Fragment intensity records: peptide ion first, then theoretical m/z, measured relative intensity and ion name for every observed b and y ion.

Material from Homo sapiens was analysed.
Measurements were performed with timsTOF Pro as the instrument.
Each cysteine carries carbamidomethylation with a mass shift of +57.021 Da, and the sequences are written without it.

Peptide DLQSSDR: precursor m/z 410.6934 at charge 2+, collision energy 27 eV
BEGIN PEAKS
> 592.269,"94.8" = y5
> 464.210,"100.0" = y4
> 377.178,"32.3" = y3
> 357.177,"6.5" = b3
> 290.146,"32.9" = y2
> 229.118,"29.7" = b2
END PEAKS

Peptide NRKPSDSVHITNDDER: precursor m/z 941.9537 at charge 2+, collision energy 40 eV
BEGIN PEAKS
> 1185.549,"60.0" = y10
> 999.449,"22.0" = y8
> 698.358,"86.0" = b6
> 419.188,"100.0" = y3
> 399.246,"20.0" = b3
> 304.162,"80.0" = y2
END PEAKS

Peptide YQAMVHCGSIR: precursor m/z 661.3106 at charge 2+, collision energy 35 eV
BEGIN PEAKS
> 1158.551,"27.1" = y10
> 1147.502,"17.2" = b10
> 1030.492,"16.7" = y9
> 959.455,"20.8" = y8
> 828.414,"35.7" = y7
> 730.334,"29.9" = b6
> 729.346,"76.0" = y6
> 593.275,"30.3" = b5
> 592.287,"100.0" = y5
> 494.207,"10.0" = b4
> 432.257,"20.8" = y4
> 375.235,"4.5" = y3
> 363.166,"42.5" = b3
> 292.129,"66.1" = b2
END PEAKS

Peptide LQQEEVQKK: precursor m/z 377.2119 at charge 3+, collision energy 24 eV
BEGIN PEAKS
> 760.420,"100.0" = y6
> 727.362,"50.6" = b6
> 631.377,"79.0" = y5
> 502.335,"29.6" = y4
> 403.266,"51.8" = y3
> 275.208,"74.1" = y2
> 242.150,"66.6" = b2
END PEAKS

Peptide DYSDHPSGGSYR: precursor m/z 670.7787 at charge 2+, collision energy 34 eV
BEGIN PEAKS
> 1062.460,"8.9" = y10
> 1003.375,"24.7" = b10
> 975.428,"7.5" = y9
> 860.401,"14.7" = y8
> 802.300,"11.0" = b7
> 723.342,"100.0" = y7
> 715.268,"12.3" = b6
> 626.289,"32.2" = y6
> 618.215,"20.5" = b5
> 539.257,"16.1" = y5
> 279.098,"21.2" = b2
END PEAKS

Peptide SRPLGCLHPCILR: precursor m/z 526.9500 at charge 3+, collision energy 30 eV
BEGIN PEAKS
> 921.472,"2.8" = b8
> 795.429,"7.1" = y6
> 784.413,"7.9" = b7
> 702.866,"7.9" = b12²⁺
> 671.329,"23.2" = b6
> 668.355,"2.8" = y11²⁺
> 658.370,"100.0" = y5
> 646.324,"3.4" = b11²⁺
> 619.828,"27.8" = y10²⁺
> 589.781,"9.9" = b10²⁺
> 563.286,"17.6" = y9²⁺
> 561.318,"16.4" = y4
> 534.776,"3.1" = y8²⁺
> 511.299,"36.8" = b5
> 461.240,"28.6" = b8²⁺
> 454.760,"30.0" = y7²⁺
> 454.277,"15.0" = b4
> 401.287,"12.2" = y3
> 398.218,"19.5" = y6²⁺
> 336.168,"12.2" = b6²⁺
> 329.689,"17.6" = y5²⁺
> 288.203,"8.2" = y2
END PEAKS

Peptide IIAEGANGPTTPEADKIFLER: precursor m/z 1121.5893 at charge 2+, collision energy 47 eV
BEGIN PEAKS
> 1573.822,"4.4" = y14
> 1322.659,"11.9" = b14
> 1318.700,"8.7" = y11
> 1217.652,"11.5" = y10
> 1122.579,"100.0" = b12
> 1120.600,"30.6" = y9
> 1025.526,"7.9" = b11
> 991.557,"4.8" = y8
> 920.520,"4.0" = y7
> 823.431,"8.7" = b9
> 805.493,"14.3" = y6
> 726.378,"19.8" = b8
> 677.398,"17.1" = y5
> 669.357,"4.0" = b7
> 564.314,"13.5" = y4
> 555.314,"25.8" = b6
> 484.277,"8.7" = b5
> 427.255,"4.4" = b4
> 417.246,"24.2" = y3
> 298.213,"21.4" = b3
END PEAKS

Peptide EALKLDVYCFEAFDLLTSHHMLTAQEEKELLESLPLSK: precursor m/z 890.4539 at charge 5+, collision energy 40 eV
BEGIN PEAKS
> 1431.750,"42.8" = y25²⁺
> 1317.694,"17.8" = y23²⁺
> 1261.152,"6.6" = y22²⁺
> 1256.746,"38.2" = y11
> 1210.628,"40.8" = y21²⁺
> 1128.651,"6.6" = y10
> 1098.583,"15.8" = y19²⁺
> 1092.539,"7.2" = b9
> 1058.519,"7.2" = b18²⁺
> 1030.053,"24.3" = y18²⁺
> 999.608,"7.2" = y9
> 964.479,"42.1" = b16²⁺
> 932.509,"49.3" = b8
> 907.991,"23.0" = y16²⁺
> 886.524,"16.4" = y8
> 851.395,"49.3" = b14²⁺
> 773.440,"29.0" = y7
> 769.445,"70.4" = b7
> 720.347,"27.6" = b12²⁺
> 684.829,"27.6" = b11²⁺
> 670.377,"30.9" = b6
> 644.398,"29.6" = y6
> 620.308,"24.3" = b10²⁺
> 557.366,"44.7" = y5
> 555.350,"55.9" = b5
> 546.773,"50.0" = b9²⁺
> 466.758,"19.1" = b8²⁺
> 444.282,"100.0" = y4
> 442.266,"32.2" = b4
> 347.229,"13.8" = y3
> 314.171,"35.5" = b3
> 201.087,"55.9" = b2
END PEAKS